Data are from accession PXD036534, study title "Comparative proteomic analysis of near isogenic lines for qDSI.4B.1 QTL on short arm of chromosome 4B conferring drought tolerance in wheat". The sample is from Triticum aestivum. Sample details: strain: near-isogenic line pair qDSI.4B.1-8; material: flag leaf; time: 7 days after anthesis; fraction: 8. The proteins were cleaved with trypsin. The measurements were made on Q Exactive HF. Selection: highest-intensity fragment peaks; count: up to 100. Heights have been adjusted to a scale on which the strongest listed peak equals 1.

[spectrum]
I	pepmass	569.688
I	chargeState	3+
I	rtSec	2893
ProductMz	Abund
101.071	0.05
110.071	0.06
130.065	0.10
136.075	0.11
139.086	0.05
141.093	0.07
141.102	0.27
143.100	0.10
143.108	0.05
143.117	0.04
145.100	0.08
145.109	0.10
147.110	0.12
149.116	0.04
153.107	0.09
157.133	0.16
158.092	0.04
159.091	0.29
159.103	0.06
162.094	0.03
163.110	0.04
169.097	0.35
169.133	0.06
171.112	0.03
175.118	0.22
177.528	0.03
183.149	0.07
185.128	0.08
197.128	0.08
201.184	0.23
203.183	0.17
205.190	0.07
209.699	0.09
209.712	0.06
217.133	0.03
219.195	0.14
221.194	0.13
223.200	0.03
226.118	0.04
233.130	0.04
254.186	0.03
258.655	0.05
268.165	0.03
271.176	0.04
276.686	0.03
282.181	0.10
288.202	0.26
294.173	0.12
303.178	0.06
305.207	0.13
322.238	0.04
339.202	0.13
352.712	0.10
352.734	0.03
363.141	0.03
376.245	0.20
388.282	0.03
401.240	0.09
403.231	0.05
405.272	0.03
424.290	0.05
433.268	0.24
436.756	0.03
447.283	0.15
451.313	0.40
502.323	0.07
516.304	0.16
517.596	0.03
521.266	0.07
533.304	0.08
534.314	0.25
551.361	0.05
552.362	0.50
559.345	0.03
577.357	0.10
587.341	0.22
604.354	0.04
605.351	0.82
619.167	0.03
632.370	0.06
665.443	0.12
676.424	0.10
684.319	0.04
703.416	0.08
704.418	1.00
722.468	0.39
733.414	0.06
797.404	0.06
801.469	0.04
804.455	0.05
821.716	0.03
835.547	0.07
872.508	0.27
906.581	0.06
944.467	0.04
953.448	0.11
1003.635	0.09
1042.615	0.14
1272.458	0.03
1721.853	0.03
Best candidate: (+304.21)-AASAVPALGLTK(+304.21)
Estimated probability: 99%
Runners-up: -
PTMs: an iTRAQ 8-plex tag on the N-terminus and an iTRAQ 8-plex tag on K12
Formula: C63[13C]14H135N19[15N]2O21
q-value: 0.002
Stretches of unproven order: none
Fragment ions:
141.102: int PA-CO
143.117: int AV-CO
157.133: int AL-CO
169.097: int PA
169.133: int VP-CO
171.112: int AV
185.128: int AL
197.128: int VP
268.165: int AVP
276.686: y2++
282.181: int PAL
305.207: tag ion
339.202: int AVPA
352.734: y4-H2O++
376.245: b1+
447.283: b2+
451.313: y1+
502.323: y7++
516.304: b3-H2O+
534.314: b3+
552.362: y2+
577.357: a4+
587.341: b4-H2O+
605.351: b4+
665.443: y3+
676.424: a5+
704.418: b5+
722.468: y4+
801.469: b6+
835.547: y5+
872.508: b7+
906.581: y6+
1003.635: y7+
1042.615: b9+